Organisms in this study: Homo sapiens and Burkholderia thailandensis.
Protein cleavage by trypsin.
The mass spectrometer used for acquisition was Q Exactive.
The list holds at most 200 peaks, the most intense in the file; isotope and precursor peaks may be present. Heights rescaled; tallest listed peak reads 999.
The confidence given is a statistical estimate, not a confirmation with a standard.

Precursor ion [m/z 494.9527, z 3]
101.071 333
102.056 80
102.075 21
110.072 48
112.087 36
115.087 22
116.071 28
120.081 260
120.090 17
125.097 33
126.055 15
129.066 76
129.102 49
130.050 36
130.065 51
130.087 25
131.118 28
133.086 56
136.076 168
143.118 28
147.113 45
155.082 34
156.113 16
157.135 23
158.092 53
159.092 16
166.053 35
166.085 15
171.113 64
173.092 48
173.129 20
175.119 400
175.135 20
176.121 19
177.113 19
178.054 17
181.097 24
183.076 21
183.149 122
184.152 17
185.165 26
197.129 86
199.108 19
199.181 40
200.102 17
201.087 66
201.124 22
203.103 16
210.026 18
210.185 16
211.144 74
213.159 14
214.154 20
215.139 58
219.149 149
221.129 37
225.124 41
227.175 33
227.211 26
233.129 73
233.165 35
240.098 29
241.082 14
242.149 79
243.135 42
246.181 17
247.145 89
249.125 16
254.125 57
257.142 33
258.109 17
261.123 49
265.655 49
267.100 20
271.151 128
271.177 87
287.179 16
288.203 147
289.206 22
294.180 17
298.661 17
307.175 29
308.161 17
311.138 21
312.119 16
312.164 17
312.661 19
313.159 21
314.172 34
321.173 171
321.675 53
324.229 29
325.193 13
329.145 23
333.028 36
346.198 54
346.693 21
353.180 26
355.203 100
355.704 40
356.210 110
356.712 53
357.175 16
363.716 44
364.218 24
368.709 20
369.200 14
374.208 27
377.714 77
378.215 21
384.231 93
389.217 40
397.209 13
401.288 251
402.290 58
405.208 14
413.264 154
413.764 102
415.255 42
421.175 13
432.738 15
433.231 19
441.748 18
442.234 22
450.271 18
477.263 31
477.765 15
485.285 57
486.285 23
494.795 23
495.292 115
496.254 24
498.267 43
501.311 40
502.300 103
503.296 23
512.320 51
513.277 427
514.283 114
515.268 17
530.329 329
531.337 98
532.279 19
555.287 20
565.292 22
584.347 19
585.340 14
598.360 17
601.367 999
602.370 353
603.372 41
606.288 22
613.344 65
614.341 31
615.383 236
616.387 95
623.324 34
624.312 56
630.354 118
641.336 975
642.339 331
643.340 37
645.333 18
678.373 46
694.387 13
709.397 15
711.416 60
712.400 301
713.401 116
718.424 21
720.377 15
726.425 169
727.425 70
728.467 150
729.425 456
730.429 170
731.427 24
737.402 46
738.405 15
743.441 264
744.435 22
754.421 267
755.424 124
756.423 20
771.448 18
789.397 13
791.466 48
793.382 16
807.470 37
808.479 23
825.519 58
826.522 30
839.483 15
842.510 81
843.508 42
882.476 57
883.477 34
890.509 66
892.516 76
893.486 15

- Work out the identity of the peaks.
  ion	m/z
Imm-Q	101.071
Imm-E	102.056
Imm-Q isotope	102.075
Imm-R-NH3	112.087
y1-NH3	158.092
AE-CO internal	173.092
y1	175.119
y1 isotope	176.121
AE-H2O internal	183.076
IL-CO internal	199.181
QA internal	200.102
AE internal	201.087
QL-CO internal	214.154
LE-CO internal	215.139
LE-H2O internal	225.124
IL internal	227.175
EQ-H2O internal	240.098
QL internal	242.149
LE internal	243.135
b2-NH3	254.125
b4++	257.142
EQ internal	258.109
b2	271.151
y2-NH3	271.177
y2	288.203
y2 isotope	289.206
b5-H2O++	312.164
b5-NH3++	312.661
AEI internal	314.172
b5++	321.173
b5++ isotope	321.675
QAE internal	329.145
y6-H2O++	356.210
y6-H2O++ isotope	356.712
b6-H2O++	368.709
b6-NH3++	369.200
b6++	377.714
b6++ isotope	378.215
b3	384.231
y3	401.288
y3 isotope	402.290
b7-H2O++	432.738
b7-NH3++	433.231
b7++	441.748
b8++	477.263
b8++ isotope	477.765
a4	485.285
a4 isotope	486.285
y4-H2O	512.320
b4	513.277
b4 isotope	514.283
y4	530.329
y4 isotope	531.337
y5	601.367
y5 isotope	602.370
y5 2nd isotope	603.372
a5	613.344
b5-H2O	623.324
b5-NH3	624.312
b5	641.336
b5 isotope	642.339
b5 2nd isotope	643.340
y6-H2O	711.416
y6-NH3	712.400
y6-NH3 isotope	713.401
a6	726.425
a6 isotope	727.425
y6	729.425
y6 isotope	730.429
y6 2nd isotope	731.427
b6	754.421
b6 isotope	755.424
b6 2nd isotope	756.423
y7	842.510
y7 isotope	843.508
b7	882.476
b7 isotope	883.477

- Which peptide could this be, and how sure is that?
  1. NRLEQLQAEILR - 99%

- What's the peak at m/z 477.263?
  At m/z 477.263 the ion is b8++, which denotes the first 8 residues (NRLEQLQA), charge 2+.

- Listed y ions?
  y1, y2, y3, y4, y5, y6 and y7.